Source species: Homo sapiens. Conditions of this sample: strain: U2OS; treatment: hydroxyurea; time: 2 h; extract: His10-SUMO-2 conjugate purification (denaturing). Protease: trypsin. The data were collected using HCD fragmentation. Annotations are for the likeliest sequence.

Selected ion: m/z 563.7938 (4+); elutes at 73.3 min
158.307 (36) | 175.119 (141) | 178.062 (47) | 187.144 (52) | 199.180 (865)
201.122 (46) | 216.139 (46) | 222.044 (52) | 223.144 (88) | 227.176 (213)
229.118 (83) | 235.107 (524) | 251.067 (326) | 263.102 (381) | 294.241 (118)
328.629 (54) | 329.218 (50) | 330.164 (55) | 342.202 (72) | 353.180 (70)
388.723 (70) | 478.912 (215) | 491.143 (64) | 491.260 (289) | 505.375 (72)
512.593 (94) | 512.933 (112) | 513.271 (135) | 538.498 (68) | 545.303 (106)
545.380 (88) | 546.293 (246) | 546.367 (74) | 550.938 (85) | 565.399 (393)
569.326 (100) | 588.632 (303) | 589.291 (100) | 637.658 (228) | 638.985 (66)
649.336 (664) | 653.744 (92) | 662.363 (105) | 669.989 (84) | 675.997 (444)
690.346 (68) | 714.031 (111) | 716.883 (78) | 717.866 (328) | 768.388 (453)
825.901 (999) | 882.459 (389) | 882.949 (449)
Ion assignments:
175.119  y1 +R
388.723  y7++
569.326  y10++ +ITF
649.336  y11++ +C[Carbamidomethyl]
717.866  y12++ +H
478.912  y12+++
768.388  y13++ +T
512.593  y13+++
825.901  y14++ +D
550.938  y14+++
588.632  y15+++ +L
637.658  y16+++ +F
675.997  y17+++ +D
227.176  b2 +LL
342.202  b3 +D
199.180  a2
201.122  LD-CO internal
229.118  LD internal
235.107  DF-CO internal
263.102  DF internal
330.164  LDT internal
Match: LLDFLDTHC[Carbamidomethyl]ITFTTAATRR
Reliability: high, 99%
Runners-up: none in contention
Modifications: carbamidomethylation on C9
Intensity explained: 61%
Backbone bonds with an ion: 10 of 18
Protein: Structure-specific endonuclease subunit SLX4 (SLX4, Q8IY92)
Residues: 1797-1815
Species: Homo sapiens
Neutral mass: 2251.146 Da
Order not shown by the fragments: I10-F12, T13-R18